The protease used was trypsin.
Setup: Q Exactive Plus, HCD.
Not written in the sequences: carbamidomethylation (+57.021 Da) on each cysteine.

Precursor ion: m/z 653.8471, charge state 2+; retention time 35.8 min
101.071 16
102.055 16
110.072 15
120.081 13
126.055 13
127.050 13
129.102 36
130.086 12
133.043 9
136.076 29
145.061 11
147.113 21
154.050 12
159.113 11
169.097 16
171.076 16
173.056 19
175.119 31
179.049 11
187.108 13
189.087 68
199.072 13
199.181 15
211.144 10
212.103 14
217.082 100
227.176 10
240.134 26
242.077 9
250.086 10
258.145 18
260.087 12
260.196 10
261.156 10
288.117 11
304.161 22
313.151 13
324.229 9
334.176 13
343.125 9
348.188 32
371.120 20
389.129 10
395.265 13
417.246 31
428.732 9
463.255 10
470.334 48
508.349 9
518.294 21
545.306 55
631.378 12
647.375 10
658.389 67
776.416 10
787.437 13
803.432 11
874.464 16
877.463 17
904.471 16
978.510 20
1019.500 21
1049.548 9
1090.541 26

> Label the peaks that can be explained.
147.11 is y1 +K, 463.26 is y4 +TNT, 647.38 is y6 +AL, 776.42 is y7 +E, 877.46 is y8 +T, 978.51 is y9 +T, 1049.55 is y10 +A, 187.11 is b2 +VS, 258.15 is b3 +A, 129.10 is y1-H2O, 130.09 is y1-NH3, 169.10 is b2-H2O, 240.13 is b3-H2O, 159.11 is a2, 102.06 is immonium E

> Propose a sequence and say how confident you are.
VSAATTEALTNTK, 99%